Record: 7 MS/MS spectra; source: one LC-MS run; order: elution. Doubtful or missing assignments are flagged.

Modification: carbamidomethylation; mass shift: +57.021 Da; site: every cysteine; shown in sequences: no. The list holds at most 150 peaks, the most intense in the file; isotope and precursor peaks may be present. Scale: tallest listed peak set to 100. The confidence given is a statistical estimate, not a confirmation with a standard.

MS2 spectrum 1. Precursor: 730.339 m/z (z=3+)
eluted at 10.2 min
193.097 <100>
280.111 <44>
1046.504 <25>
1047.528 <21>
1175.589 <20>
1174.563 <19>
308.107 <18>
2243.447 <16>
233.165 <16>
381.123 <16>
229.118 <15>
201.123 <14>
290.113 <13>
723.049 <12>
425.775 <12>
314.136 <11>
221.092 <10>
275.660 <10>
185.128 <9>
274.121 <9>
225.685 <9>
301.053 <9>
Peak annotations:
193.097,a(2)
1046.504,y(8)
1174.563,y(9)
381.123,b(3)
221.092,b(2)
Assignment: GYCFLCTIQEENERLEK
ID confidence: 90%

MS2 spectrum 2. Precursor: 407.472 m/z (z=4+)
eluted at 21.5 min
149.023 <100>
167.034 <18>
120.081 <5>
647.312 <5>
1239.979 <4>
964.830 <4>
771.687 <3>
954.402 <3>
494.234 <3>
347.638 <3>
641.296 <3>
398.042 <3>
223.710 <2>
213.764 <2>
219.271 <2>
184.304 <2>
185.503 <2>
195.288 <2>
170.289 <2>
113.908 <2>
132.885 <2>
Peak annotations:
120.081,Imm-F
647.312,y(5)
494.234,b(5)
Assignment: IDGAHLFLISFEHK
ID confidence: 60%

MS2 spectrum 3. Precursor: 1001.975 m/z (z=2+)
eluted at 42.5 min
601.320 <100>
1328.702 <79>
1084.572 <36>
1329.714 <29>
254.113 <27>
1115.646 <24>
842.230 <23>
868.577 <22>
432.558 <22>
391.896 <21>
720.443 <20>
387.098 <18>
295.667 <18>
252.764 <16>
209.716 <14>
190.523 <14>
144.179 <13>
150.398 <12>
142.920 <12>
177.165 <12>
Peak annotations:
601.320,y(5)
1328.702,y(11)
1084.572,y(9)
1329.714,y(11) M+1
387.098,b(3)-NH3
Assignment: CNEPSSPFLIQEPLDEK
ID confidence: 60%

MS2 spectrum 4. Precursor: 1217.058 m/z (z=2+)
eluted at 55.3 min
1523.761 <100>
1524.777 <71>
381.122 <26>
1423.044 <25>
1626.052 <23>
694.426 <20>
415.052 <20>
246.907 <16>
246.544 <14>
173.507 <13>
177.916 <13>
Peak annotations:
1523.761,y(13)
1524.777,y(13) M+1
381.122,b(3)
Assignment: YCGICGQAPSDYPEVTEFLVK
ID confidence: 60%

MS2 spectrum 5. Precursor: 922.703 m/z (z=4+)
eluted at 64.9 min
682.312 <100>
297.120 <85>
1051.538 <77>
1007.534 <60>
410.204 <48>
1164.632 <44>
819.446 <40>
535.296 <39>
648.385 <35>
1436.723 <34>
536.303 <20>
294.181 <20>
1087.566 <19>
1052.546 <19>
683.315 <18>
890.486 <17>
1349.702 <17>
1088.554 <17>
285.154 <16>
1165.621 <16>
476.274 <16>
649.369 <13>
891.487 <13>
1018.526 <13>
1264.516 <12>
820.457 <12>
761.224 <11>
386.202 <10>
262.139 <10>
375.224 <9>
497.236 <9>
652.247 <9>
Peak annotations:
1007.534,y(9)
819.446,b(8)
535.296,b(5)
648.385,b(6)
536.303,b(5) M+1
294.181,y(2)
1087.566,b(11)-H2O
890.486,b(9)
1088.554,b(11)-NH3
285.154,int QGV
649.369,y(6)
891.487,b(9) M+1
820.457,b(8) M+1
Assignment: HIQGVLGNAQSLENESFENHYLEAPNFANAVFK
ID confidence: 90%

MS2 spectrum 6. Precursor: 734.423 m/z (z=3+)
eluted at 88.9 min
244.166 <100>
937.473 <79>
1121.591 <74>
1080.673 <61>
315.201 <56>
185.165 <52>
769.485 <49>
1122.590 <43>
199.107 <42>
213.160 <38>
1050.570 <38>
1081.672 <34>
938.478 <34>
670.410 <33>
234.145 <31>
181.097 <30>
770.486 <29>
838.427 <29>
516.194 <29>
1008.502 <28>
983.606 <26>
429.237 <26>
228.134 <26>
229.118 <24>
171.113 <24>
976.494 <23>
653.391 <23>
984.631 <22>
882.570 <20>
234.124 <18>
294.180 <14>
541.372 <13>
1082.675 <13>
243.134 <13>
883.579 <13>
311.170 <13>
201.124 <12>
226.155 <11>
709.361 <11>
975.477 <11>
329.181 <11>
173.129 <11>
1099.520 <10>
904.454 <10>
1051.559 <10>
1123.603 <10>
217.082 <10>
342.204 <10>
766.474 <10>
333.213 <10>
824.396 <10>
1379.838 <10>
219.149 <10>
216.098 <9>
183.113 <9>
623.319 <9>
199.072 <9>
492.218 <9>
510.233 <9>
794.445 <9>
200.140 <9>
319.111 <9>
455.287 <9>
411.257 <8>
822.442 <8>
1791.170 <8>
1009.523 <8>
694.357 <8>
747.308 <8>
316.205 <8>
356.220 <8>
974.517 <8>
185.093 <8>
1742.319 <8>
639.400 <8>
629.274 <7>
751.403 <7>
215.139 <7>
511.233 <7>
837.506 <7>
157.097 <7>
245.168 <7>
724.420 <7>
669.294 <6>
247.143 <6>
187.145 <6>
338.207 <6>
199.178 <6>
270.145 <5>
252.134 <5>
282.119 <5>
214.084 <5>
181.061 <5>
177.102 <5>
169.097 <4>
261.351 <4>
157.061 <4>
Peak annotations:
244.166,y(2)
937.473,b(9)
1121.591,b(11)
1080.673,y(10)
315.201,y(3)
185.165,int IV-CO
769.485,y(7)
1122.590,b(11) M+1
199.107,int PT
213.160,int IV
1050.570,b(10)
1081.672,y(10) M+1
938.478,b(9) M+1
670.410,y(6)
181.097,int PT-H2O
770.486,y(7) M+1
983.606,y(9)
228.134,int QV
229.118,int LD
171.113,int PT-CO
653.391,y(6)-NH3
882.570,y(8)
541.372,y(5)
1082.675,y(10) M+2
243.134,int EL
883.579,y(8) M+1
311.170,b(3)-H2O
201.124,b(2)
226.155,y(2)-H2O
709.361,b(7)
329.181,b(3)
173.129,a(2)
1123.603,b(11) M+2
342.204,int LDI
1379.838,y(13)
216.098,int SQ
183.113,b(2)-H2O
200.140,int QV-CO
455.287,int IVEL
411.257,y(4)-NH3
822.442,b(8)
316.205,y(3) M+1
356.220,int ELI
215.139,int TI
157.097,int VG
245.168,y(2) M+1
187.145,int TI-CO
338.207,int ELI-H2O
270.145,int APT
252.134,int APT-H2O
282.119,int GSH
169.097,int AP
Assignment: ISQVGSHLDIAPTIVELIAPK
ID confidence: 99%

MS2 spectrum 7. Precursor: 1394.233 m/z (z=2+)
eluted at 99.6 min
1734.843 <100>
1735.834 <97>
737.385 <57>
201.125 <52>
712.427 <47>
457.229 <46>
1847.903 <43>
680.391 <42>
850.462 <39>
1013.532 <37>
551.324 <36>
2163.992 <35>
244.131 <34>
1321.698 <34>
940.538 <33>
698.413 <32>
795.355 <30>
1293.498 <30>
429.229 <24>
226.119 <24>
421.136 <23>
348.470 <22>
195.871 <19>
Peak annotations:
1734.843,y(15)
1735.834,y(15) M+1
737.385,y(6)
201.125,a(2)
457.229,b(4)
1847.903,y(16)
680.391,b(6)-H2O
850.462,y(7)
1013.532,y(8)
551.324,y(4)
244.131,int DK
940.538,b(8)
698.413,b(6)
Assignment: DILDKIELIGNENHGLYLADQYIK
ID confidence: 90%

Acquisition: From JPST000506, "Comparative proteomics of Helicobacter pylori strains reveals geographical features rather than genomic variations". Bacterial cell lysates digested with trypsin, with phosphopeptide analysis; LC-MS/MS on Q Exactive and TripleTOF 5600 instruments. Conditions of this sample: organism: Helicobacter pylori. The protease used was trypsin.